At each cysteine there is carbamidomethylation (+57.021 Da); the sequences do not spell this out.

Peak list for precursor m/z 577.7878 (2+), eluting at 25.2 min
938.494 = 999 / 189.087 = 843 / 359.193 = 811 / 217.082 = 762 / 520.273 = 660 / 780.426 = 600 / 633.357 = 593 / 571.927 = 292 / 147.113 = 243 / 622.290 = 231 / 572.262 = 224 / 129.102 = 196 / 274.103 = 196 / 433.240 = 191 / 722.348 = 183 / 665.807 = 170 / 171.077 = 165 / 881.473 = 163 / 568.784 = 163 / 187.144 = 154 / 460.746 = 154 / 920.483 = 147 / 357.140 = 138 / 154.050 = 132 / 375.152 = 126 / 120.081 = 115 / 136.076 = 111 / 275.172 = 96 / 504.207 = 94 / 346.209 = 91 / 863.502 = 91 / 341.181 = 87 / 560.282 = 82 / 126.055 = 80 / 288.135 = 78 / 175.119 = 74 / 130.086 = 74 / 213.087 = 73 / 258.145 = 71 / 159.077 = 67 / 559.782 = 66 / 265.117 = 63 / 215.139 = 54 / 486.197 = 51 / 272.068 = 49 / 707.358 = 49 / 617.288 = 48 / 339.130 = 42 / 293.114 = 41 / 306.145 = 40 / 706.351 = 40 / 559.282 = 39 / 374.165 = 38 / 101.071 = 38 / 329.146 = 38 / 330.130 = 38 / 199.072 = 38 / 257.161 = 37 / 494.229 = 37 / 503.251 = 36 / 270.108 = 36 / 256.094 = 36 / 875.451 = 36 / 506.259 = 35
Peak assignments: {"y9+": 938.494, "a2+": 189.087, "int(LSSA)": 359.193, "b2+": 217.082, "y5+": 520.273, "y7+": 780.426, "y6+": 633.357, "y1+": 147.113, "y1-H2O+": 129.102, "b3+": 274.103, "y4+": 433.240, "y8+": 881.473, "p-H2O++": 568.784, "y9-H2O++": 460.746, "y9-H2O+": 920.483, "b4-H2O+": 357.140, "b4+": 375.152, "F immonium": 120.081, "y2+": 275.172, "b5-H2O+": 504.207, "y3+": 346.209, "int(GTF-H2O)": 288.135, "y1-NH3+": 130.086, "y2-NH3+": 258.145, "int(GT)": 159.077, "b6-H2O+": 617.288, "int(GTF)": 306.145, "int(SSAQ)": 374.165, "Q immonium": 101.071, "b2-H2O+": 199.072, "y2-H2O+": 257.161, "y5-NH3+": 503.251, "b3-H2O+": 256.094}
Leading candidate: SEGTFLSSAQK - confident, 99%
Theoretical neutral mass: 1153.5615 Da; Precursor mass error: -0.4 ppm; Cleavages seen: 9 of 10; Peptide ends: one end was not made by the enzyme; Stretches of unproven order: S1-E2

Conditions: Conditions of this sample: run type: standard; material: synthetic tryptic peptide pool. Data were collected with HCD fragmentation on Orbitrap Fusion ETD. No biological sample was used; the peptides were synthesised.